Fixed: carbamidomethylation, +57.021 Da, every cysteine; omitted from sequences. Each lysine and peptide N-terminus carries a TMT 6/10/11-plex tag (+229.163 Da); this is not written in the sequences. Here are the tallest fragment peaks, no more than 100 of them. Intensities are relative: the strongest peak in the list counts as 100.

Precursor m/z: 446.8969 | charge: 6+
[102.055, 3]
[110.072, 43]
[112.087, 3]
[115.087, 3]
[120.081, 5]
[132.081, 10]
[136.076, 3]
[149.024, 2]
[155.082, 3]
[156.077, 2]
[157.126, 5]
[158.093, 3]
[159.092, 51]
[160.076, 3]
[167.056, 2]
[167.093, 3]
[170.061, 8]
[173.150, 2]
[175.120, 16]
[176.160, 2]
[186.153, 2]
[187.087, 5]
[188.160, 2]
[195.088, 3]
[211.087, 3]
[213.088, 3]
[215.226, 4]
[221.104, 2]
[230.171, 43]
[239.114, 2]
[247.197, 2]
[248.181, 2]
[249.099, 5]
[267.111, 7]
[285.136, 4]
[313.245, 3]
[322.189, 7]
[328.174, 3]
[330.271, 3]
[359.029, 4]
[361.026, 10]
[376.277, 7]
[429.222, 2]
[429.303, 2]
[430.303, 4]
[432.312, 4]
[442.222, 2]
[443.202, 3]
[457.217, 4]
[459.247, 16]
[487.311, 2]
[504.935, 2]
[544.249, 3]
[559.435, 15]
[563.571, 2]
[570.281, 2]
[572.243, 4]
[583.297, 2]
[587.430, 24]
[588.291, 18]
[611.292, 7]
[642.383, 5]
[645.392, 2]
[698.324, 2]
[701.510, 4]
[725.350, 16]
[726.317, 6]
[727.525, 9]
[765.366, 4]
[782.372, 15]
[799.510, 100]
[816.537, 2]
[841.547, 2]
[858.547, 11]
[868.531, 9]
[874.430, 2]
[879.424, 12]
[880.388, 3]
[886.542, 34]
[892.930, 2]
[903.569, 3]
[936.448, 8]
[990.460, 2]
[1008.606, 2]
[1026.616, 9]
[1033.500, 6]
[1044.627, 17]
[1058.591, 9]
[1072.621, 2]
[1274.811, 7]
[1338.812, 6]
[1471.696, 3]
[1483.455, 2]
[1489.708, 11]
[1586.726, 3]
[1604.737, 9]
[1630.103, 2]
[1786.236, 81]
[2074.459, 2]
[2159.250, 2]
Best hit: KPDSWDGNREPGPGHEHFR
Probability correct: 99%
Chemical formula: C112[13C]8H176N34[15N]2O34; Mass error: +0.7 ppm; Cleavages seen: 14 of 18; Source protein: pre-mRNA 3' end processing protein WDR33 (WDR33, Q9C0J8); Species: Homo sapiens; Precursor neutral mass: 2675.338 Da; Order not shown by the fragments: P2-D3, G7-E10
Annotated peaks: 102.06: imm E, 110.07: imm H, 112.09: imm R-NH3, 120.08: imm F, 155.08: PG internal, 158.09: y1-NH3, 159.09: imm W, 167.09: GH-CO internal, 175.12: y1, 195.09: GH internal, 213.09: PD internal, 230.17: tag ion, 239.11: HE-CO internal, 249.10: HE-H2O internal, 267.11: HE internal, 285.14: HF internal, 322.19: y2, 328.17: GNR internal, 442.22: y3-NH3, 443.20: DGNR internal, 457.22: GNRE internal, 459.25: y3, 559.44: a1, 570.28: y4-H2O, 587.43: b1, 588.29: y4, 725.35: y5, 782.37: y6, 799.51: b3, 858.55: a4, 868.53: b4-H2O, 879.42: y7, 886.54: b4, 936.45: y8, 1033.50: y9, 1044.63: a5, 1072.62: b5, 1471.70: y13-H2O, 1489.71: y13, 1586.73: y14-H2O, 1604.74: y14

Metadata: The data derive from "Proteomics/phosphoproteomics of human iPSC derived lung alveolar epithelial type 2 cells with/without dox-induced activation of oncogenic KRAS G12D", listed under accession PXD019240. The sample material stems from Homo sapiens. Cleaved with trypsin. Acquisition was done on Q Exactive HF-X. These are deconvoluted peaks, so an ion of higher charge, the precursor included, can appear at its 1+ m/z.